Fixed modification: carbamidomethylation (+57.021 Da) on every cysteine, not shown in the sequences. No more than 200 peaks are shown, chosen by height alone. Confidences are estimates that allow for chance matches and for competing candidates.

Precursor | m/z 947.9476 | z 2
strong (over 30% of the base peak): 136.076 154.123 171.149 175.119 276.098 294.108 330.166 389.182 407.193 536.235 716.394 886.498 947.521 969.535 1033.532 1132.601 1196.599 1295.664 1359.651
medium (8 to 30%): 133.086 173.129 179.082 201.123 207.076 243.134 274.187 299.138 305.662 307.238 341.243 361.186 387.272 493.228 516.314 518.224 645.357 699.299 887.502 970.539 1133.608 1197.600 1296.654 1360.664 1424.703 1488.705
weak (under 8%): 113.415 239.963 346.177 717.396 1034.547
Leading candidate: (carb)-YSLEYYM(ox)GLAEELVR, 85%
Modified residues: carbamylation on the N-terminus and oxidation on M7
Elemental formula: C85H127N19O28S
Matched intensity: 83%
Stretches of unproven order: G8-L9
Fragment assignments:
| m/z | ion |
|---|---|
| 175.119 | y1 +R |
| 274.187 | y2 +V |
| 387.272 | y3 +L |
| 516.314 | y4 +E |
| 645.357 | y5 +E |
| 716.394 | y6 +A |
| 886.498 | y8 +GL |
| 1033.532 | y9 +M(ox) |
| 1196.599 | y10 +Y |
| 1359.651 | y11 +Y |
| 1488.705 | y12 +E |
| 207.076 | b1 +(carb)-Y |
| 294.108 | b2 +S |
| 407.193 | b3 +L |
| 536.235 | b4 +E |
| 699.299 | b5 +Y |
| 969.535 | y9-CH4SO |
| 1132.601 | y10-CH4SO |
| 1295.664 | y11-CH4SO |
| 1424.703 | y12-CH4SO |
| 276.098 | b2-H2O |
| 389.182 | b3-H2O |
| 518.224 | b4-H2O |
| 179.082 | a1 |
| 173.129 | internal SL-CO |
| 201.123 | internal SL |
| 243.134 | internal LE |
| 330.166 | internal SLE |
| 493.228 | internal SLEY |
| 136.076 | imm. Y |
| 717.396 | y6 M+1 |
| 887.502 | y8 M+1 |
| 970.539 | y9-CH4SO M+1 |
| 1133.608 | y10-CH4SO M+1 |
| 1197.600 | y10 M+1 |
| 1360.664 | y11 M+1 |

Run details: Material from Mus musculus was analysed. The sample: strain: NIH3T3; material: cell lysate; extract: biotinylated 20(S)-hydroxycholesterol probe pulldown. The peptides come from proteins digested with trypsin. The technique used to fragment the peptides was HCD.